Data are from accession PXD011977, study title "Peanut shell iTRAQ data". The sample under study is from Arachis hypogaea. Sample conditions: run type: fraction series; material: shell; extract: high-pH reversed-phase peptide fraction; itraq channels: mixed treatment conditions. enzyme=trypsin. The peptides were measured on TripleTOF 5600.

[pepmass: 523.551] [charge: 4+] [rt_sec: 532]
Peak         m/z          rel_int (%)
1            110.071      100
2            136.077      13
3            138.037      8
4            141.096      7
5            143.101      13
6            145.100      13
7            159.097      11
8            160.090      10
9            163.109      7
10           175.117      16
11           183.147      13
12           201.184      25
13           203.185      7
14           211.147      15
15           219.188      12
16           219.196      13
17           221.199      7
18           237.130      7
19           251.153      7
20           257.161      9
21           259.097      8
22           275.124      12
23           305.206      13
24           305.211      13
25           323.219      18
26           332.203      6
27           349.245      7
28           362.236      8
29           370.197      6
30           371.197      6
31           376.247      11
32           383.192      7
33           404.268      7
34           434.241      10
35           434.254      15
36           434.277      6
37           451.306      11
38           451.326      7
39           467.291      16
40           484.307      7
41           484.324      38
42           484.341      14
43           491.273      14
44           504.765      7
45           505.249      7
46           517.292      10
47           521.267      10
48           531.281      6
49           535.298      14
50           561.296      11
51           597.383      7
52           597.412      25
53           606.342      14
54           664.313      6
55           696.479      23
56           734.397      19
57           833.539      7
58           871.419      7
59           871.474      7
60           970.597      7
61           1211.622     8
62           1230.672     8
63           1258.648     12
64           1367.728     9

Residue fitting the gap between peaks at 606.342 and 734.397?
The distance between the peaks is 128.055, which fits the residue mass of glutamine (Q), 128.059.

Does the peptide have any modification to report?
Yes, modified as follows: an iTRAQ 8-plex tag on the N-terminus.

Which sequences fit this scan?
1. (itraq8)-ETAQHHLHHVLPLVR (99%)

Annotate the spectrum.
110.071 (immonium H), 175.117 (y1), 251.153 (internal HL), 257.161 (y2-NH3), 275.124 (internal HH), 305.211 (cleaved tag), 434.254 (b1), 467.291 (y4-NH3), 484.324 (y4), 504.765 (b6²⁺), 517.292 (b2-H2O), 535.298 (b2), 561.296 (b7²⁺), 597.412 (y5), 606.342 (b3), 696.479 (y6), 734.397 (b4), 833.539 (y7), 871.474 (b5), 970.597 (y8), 1230.672 (a8), 1258.648 (b8)

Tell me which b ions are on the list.
b1, b2, b3, b4, b5, b6, b7 and b8.

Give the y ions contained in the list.
y1, y4, y5, y6, y7 and y8.

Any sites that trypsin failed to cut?
No.

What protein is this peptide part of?
N(6)-L-threonylcarbamoyladenine synthase (Ahy_B03g066337, A0A445A411), residues 196 to 210.